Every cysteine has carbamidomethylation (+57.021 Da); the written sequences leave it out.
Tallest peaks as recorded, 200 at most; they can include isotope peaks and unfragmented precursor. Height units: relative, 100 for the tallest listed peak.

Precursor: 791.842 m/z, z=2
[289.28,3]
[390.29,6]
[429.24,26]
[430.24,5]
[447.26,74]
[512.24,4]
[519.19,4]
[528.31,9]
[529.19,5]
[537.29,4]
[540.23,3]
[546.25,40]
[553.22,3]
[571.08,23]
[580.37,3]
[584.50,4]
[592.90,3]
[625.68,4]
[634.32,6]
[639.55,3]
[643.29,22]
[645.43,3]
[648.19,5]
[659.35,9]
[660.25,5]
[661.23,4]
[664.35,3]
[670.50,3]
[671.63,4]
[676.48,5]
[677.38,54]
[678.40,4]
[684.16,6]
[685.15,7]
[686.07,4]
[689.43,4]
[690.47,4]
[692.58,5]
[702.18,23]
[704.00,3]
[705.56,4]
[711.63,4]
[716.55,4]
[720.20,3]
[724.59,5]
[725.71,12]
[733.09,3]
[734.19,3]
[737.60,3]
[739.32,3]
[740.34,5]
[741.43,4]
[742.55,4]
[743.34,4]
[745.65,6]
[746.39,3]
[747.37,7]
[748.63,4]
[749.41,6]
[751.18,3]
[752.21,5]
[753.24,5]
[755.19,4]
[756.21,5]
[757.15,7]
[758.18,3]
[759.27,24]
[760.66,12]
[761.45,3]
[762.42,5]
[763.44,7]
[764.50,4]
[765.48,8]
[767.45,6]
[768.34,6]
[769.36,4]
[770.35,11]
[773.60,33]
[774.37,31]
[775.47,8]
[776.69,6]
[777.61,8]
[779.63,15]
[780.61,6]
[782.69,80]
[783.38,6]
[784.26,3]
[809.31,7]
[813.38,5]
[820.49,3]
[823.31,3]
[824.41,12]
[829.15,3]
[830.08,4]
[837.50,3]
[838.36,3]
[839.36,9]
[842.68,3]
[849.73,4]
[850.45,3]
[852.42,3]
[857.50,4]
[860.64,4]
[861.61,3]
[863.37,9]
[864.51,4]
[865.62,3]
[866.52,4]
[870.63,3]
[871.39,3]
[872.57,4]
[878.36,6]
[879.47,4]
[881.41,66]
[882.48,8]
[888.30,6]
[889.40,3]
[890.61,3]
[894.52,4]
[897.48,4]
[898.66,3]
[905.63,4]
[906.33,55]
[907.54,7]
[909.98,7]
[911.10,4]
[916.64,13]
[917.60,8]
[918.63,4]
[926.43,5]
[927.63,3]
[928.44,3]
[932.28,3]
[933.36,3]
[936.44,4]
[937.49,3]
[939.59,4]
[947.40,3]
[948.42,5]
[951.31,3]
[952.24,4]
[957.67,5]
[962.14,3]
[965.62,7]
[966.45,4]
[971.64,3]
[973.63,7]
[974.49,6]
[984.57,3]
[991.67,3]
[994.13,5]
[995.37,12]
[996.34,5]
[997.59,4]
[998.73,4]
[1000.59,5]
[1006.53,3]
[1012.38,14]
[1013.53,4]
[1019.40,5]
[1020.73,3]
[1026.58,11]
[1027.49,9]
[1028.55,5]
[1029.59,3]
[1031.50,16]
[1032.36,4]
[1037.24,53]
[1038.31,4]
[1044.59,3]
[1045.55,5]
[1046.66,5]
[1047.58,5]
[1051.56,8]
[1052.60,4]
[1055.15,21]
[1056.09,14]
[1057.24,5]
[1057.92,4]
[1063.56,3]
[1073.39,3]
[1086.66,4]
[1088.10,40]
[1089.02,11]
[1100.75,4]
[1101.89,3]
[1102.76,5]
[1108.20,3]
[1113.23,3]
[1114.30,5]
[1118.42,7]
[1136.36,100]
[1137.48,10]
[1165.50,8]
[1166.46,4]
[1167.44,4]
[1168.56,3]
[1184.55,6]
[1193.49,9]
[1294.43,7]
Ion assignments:
447.26 y4
546.25 y5
677.38 y6
824.41 y7
881.41 y8
1012.38 y9
643.29 y12++
571.08 b5
702.18 b6
759.27 b7
906.33 b8
1037.24 b9
1136.36 b10
1193.49 b11
429.24 y4-H2O
528.31 y5-H2O
659.35 y6-H2O
863.37 y8-H2O
995.37 y9-NH3
684.16 b6-H2O
888.30 b8-H2O
1118.42 b10-H2O
782.69 precursor-H2O++
678.40 y6 isotope
864.51 y8-H2O isotope
882.48 y8 isotope
889.40 b8-H2O isotope
996.34 y9-NH3 isotope
1013.53 y9 isotope
1038.31 b9 isotope
1137.48 b10 isotope
Potential peptides: {"(pyro)-QWTGDMGFMVGTNR": "99%"}
Molecular formula: C68H99N19O21S2
Bond coverage: 8 of 13
Taxon: Magallana gigas

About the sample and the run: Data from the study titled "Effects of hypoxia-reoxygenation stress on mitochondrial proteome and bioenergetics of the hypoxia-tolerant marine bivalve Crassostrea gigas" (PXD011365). Sample: Magallana gigas. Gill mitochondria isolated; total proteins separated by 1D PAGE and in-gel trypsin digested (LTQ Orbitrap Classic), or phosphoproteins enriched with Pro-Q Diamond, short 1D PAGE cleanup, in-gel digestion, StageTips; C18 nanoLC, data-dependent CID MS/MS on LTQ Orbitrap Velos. Sample details: material: gill mitochondria; extract: phosphoprotein-enriched mitochondrial proteins. Proteolysis was carried out with trypsin. Fragmentation | CID. Low-resolution MS/MS; allow 0.5 m/z on fragment masses.